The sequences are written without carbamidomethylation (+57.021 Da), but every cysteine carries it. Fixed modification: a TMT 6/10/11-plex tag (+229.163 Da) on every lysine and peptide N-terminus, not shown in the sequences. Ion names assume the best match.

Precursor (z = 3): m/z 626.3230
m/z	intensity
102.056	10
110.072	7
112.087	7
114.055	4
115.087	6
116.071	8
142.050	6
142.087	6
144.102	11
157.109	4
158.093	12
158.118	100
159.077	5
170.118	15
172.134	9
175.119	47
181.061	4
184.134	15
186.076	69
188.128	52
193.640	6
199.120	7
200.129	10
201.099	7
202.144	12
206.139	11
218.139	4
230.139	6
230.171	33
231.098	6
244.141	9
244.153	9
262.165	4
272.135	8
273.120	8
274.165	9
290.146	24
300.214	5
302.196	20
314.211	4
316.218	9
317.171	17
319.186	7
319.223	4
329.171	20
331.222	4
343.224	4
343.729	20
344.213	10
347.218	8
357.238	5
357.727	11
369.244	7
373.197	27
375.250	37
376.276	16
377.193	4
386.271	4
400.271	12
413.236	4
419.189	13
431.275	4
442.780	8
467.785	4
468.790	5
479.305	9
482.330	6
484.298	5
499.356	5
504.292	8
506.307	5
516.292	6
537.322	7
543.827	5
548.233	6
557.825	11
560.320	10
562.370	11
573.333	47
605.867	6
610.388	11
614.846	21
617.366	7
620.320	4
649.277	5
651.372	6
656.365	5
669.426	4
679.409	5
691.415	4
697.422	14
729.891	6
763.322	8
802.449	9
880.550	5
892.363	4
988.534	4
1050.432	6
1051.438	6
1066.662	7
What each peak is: 102.056 is imm E, 112.087 is imm R-NH3, 157.109 is y1-H2O, 158.093 is y1-NH3, 175.119 is y1, 193.640 is b1²⁺, 230.171 is intact tag, 272.135 is y2-H2O, 273.120 is y2-NH3, 290.146 is y2, 314.211 is b3²⁺, 357.727 is b4²⁺, 386.271 is b1, 419.189 is y3, 442.780 is b6²⁺, 482.330 is b2-NH3, 484.298 is b7-H2O²⁺, 499.356 is b2, 548.233 is y4, 557.825 is b8²⁺, 610.388 is b3-NH3, 614.846 is b9²⁺, 620.320 is parent-H2O³⁺, 649.277 is y5, 656.365 is b10-H2O²⁺, 697.422 is b4-NH3, 729.891 is b11²⁺, 763.322 is y6, 892.363 is y7, 1050.432 is y9, 1051.438 is y9 13C
Possible sequences:
1) RLQSIGTENTEEN(deam)R, 99%
Chemical formula: C73[13C]4H130N23[15N]O30 | Calculated mass: 1875.9489 Da | Explained intensity: 28% | Bond coverage: 13 of 13 | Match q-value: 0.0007 | Observed mass: 1875.947 Da

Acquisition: Sample: Mus musculus. Enzyme: trypsin. Setup: Q Exactive, HCD.